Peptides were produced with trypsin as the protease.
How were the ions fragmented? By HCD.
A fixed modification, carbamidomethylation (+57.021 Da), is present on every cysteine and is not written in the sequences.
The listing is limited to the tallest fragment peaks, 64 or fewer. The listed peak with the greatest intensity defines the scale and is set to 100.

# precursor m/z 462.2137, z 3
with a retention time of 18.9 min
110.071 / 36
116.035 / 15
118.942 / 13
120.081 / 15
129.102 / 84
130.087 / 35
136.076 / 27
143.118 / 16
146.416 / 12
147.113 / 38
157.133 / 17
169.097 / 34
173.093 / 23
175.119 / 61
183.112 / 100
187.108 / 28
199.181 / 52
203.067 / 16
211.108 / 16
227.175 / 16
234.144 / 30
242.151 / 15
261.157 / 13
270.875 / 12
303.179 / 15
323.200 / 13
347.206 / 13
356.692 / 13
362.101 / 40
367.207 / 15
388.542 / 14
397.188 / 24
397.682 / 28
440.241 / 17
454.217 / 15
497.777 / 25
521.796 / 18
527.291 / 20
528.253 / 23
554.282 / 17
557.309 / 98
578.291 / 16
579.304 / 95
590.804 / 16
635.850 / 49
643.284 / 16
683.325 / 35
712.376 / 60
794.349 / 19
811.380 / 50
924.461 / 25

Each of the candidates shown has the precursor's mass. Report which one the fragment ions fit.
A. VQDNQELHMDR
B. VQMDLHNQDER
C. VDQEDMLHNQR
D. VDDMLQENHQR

Option D: VDDMLQENHQR. b and y ions matched: 2 for A, 2 for B, 4 for C and 9 for D.

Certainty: confident
Explained peaks: imm. H 110.071, y1 175.119, a2 187.108, y2 303.179, DDM internal 362.101, y6-H2O++ 397.188, y6-NH3++ 397.682, y3 440.241, y7-NH3++ 454.217, y8++ 528.253, y4 554.282, y10++ 643.284, y5 683.325, y6-NH3 794.349, y6 811.380, y7 924.461